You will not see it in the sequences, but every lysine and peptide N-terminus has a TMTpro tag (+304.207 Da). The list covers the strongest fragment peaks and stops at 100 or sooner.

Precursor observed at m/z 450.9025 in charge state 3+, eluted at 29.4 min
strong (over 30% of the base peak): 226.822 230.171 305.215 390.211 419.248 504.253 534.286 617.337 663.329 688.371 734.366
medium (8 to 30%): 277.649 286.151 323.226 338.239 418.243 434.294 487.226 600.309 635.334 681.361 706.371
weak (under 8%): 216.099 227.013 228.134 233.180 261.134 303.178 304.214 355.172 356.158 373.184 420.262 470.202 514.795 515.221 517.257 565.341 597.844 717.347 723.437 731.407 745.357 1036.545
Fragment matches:
303.178  y2 +QR
390.211  y3 +S
504.253  y4 +N
617.337  y5 +L
688.371  y6 +A
534.286  b2 +ND
663.329  b3 +E
734.366  b4 +A
286.151  y2-NH3
373.184  y3-NH3
487.226  y4-NH3
600.309  y5-NH3
517.257  b2-NH3
635.334  a3
706.371  a4
216.099  int. SQ
228.134  int. LN
305.215  cleaved tag
Candidates:
1) NDEALNSQR, 0.99
Mods: only the fixed ones; Bonds covered: 6 of 8; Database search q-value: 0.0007; Precursor neutral mass: 1349.686 Da; Order not fixed by the main ion series: N1-D2, Q8-R9

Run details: The protein sample was treated with trypsin for digestion. The spectra were recorded on Orbitrap Fusion Lumos.